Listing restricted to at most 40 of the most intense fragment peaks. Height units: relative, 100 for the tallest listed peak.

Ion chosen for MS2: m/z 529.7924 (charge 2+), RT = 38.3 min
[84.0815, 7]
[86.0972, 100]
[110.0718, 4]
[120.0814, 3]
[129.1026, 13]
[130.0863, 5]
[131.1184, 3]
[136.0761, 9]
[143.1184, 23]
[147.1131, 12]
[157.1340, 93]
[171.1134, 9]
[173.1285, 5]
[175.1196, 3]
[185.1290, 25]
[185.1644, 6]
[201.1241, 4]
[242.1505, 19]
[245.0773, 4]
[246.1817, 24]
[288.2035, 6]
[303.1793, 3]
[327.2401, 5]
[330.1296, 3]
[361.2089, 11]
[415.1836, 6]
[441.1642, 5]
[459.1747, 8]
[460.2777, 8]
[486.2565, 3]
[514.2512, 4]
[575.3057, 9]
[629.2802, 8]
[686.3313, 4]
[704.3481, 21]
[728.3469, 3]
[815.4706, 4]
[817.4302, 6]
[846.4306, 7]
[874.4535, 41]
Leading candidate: ALGIEDVDVK - high
Mods: none
Precursor error: +4.4 ppm
Backbone bonds with an ion: 8 of 9
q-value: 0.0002
Protein's organism: Gibberella zeae
Annotation:
* 84.08 = Imm-K-NH3
* 86.10 = Imm-L/I
* 129.10 = y1-H2O+
* 130.09 = y1-NH3+
* 143.12 = int LG-CO
* 147.11 = y1+
* 157.13 = a2+
* 171.11 = int LG
* 185.13 = b2+
* 242.15 = b3+
* 245.08 = int ED
* 246.18 = y2+
* 330.13 = int DVD
* 361.21 = y3+
* 415.18 = int GIED
* 459.17 = int EDVD
* 460.28 = y4+
* 575.31 = y5+
* 686.33 = y6-H2O+
* 704.35 = y6+
* 817.43 = y7+
* 874.45 = y8+

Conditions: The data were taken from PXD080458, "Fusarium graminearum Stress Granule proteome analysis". Organism of origin: Fusarium graminearum. The sample: extract: stress granule-enriched fraction. Digestion protease: trypsin. Run on Q Exactive.